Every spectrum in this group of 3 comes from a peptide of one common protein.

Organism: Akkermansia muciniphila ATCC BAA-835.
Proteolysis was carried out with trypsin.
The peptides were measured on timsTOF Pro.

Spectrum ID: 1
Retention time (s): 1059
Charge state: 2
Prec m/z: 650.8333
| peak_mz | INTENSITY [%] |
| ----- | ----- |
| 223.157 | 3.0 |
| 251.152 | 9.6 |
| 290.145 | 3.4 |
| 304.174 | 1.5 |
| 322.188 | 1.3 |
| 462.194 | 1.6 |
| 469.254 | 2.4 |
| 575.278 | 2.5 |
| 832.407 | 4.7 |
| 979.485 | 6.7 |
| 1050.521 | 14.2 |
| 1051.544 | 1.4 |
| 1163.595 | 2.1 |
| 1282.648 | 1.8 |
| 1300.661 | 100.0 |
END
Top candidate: HIAFGSILGDDR
Estimated probability: 99%
Other possibilities: none close
Explained peaks: 290.145 y(2) | 462.194 y(4) | 575.278 y(5) | 832.407 y(8) | 979.485 y(9) | 1050.521 y(10) | 1163.595 y(11) | 251.152 b(2) | 322.188 b(3) | 469.254 b(4) | 304.174 b(3)-18 | 223.157 a(2) | 1300.661 prec

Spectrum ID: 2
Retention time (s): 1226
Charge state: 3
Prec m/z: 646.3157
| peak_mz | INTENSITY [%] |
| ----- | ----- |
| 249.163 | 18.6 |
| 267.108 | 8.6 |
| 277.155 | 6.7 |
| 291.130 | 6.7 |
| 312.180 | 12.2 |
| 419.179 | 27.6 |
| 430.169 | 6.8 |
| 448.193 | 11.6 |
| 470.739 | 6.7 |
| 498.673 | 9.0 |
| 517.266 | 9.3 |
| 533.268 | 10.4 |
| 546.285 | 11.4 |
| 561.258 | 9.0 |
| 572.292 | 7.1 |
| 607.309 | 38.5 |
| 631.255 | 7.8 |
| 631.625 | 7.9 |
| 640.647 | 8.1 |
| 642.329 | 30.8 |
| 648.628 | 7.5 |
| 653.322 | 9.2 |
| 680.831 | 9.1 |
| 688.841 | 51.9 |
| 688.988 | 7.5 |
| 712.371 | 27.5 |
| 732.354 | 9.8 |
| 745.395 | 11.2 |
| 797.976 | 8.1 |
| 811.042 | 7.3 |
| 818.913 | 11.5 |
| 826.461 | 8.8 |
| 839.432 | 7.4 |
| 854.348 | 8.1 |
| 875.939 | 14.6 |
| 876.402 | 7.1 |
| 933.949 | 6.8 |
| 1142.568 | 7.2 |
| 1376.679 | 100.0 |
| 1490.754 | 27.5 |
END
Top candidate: ADGGFLYATTDLATLDHR
Estimated probability: 99%
Other possibilities: none close
Explained peaks: 312.180 y(2) | 712.371 y(6) | 470.739 y(8)(2+) | 1142.568 y(10) | 607.309 y(11)(2+) | 1376.679 y(12) | 688.841 y(12)(2+) | 745.395 y(13)(2+) | 818.913 y(14)(2+) | 875.939 y(16)(2+) | 561.258 b(6) | 430.169 b(5)-18 | 533.268 a(6) | 640.647 prec-17(3+) | 277.155 internal LY

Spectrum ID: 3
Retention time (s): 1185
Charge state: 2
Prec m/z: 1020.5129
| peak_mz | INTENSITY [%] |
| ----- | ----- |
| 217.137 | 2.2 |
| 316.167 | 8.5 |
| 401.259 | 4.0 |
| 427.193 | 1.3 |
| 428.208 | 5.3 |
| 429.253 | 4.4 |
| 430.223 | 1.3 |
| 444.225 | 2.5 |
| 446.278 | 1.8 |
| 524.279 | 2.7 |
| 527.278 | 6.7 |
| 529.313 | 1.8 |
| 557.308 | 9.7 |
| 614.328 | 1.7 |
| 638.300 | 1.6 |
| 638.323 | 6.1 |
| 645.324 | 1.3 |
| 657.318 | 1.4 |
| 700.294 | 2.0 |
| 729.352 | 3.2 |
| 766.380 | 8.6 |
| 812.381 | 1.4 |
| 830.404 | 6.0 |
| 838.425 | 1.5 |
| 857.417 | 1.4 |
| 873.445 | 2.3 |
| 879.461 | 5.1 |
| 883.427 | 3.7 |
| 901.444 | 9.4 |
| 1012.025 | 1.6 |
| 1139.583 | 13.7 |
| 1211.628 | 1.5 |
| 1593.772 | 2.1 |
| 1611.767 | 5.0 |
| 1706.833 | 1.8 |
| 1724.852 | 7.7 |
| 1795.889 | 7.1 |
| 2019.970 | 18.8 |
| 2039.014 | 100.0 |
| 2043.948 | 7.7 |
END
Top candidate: MLALQGDTAPYLQNSYVR
Estimated probability: 99%
Other possibilities: none close
Explained peaks: 524.279 y(4) | 638.323 y(5) | 766.380 y(6) | 879.461 y(7) | 1139.583 y(9) | 1611.767 y(14) | 1724.852 y(15) | 1795.889 y(16) | 316.167 b(3) | 429.253 b(4) | 557.308 b(5) | 614.328 b(6) | 729.352 b(7) | 830.404 b(8) | 901.444 b(9) | 1593.772 y(14)-18 | 1706.833 y(15)-18 | 883.427 b(9)-18 | 217.137 a(2) | 401.259 a(4) | 529.313 a(5) | 873.445 a(9)

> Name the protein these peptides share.
Arginine--tRNA ligase (argS, B2UPU8).

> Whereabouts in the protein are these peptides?
ADGGFLYATTDLATLDHR (320-337), HIAFGSILGDDR (376-387), MLALQGDTAPYLQNSYVR (459-476).

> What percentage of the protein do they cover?
Sequence coverage is 8% (48 of 585 residues).